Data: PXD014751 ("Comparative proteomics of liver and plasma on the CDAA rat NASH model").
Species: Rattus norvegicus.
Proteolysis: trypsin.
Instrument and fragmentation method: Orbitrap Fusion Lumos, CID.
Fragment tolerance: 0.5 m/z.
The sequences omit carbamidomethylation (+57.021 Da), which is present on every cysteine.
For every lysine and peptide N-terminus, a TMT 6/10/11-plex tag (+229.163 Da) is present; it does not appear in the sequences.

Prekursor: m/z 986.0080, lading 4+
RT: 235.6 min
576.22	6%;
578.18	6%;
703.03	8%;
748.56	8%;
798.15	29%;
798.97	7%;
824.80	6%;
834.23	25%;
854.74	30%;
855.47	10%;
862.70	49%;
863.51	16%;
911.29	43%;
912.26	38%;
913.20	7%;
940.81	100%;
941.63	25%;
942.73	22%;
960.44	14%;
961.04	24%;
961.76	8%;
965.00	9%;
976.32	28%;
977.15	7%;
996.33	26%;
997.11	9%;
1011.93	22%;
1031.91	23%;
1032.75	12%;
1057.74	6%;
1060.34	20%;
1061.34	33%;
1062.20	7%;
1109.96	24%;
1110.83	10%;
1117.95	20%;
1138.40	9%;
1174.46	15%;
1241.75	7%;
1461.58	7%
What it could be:
* NM(+15.99)ITGTSQADCAVLIVAAGVGEFEAGISKN(+0.98)GQTR, medium, 75%
* none of these, very low, 25%
Annotated peaks:
b12^2+	748.56
b13^2+	798.15
y14^2+	862.70
y16^2+	940.81
y17^2+	976.32
b17^2+	996.33
y18^2+	1011.93
b18^2+	1031.91
b19^2+	1060.34
y19^2+	1061.34
b20^2+	1109.96
y20^2+	1117.95
b21^2+	1138.40
y21^2+	1174.46
b27^2+	1461.58